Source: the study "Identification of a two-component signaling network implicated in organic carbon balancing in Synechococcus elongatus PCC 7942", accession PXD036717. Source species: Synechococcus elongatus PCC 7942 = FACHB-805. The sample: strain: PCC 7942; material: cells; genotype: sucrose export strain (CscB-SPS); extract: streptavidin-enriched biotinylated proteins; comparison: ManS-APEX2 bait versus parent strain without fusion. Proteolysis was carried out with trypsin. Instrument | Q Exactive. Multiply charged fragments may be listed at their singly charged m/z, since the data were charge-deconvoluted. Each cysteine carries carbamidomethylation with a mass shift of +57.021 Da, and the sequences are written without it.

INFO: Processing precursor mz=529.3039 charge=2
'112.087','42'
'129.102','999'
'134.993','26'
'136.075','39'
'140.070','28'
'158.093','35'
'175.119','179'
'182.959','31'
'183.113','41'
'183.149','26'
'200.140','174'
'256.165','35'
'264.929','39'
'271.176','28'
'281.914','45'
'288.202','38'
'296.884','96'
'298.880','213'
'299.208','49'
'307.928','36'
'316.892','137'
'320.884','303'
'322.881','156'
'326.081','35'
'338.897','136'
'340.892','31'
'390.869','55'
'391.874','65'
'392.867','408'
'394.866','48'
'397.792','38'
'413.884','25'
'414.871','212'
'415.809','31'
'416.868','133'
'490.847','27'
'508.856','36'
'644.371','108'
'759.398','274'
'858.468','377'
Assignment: AKVDDQIIR - 99%
Mods: none
Precursor error: +0.5 ppm
Intensity explained: 28%
Protein's organism: Synechococcus elongatus
Residues whose order the peaks leave open: A1-K2, D5-I7
Peak assignments:
- R-17 immonium, 112.087
- y1-17, 158.093
- y1, 175.119
- b2-17, 183.113
- b2, 200.140
- y2-17, 271.176
- y2, 288.202
- b3, 299.208
- y5, 644.371
- y6, 759.398
- y7, 858.468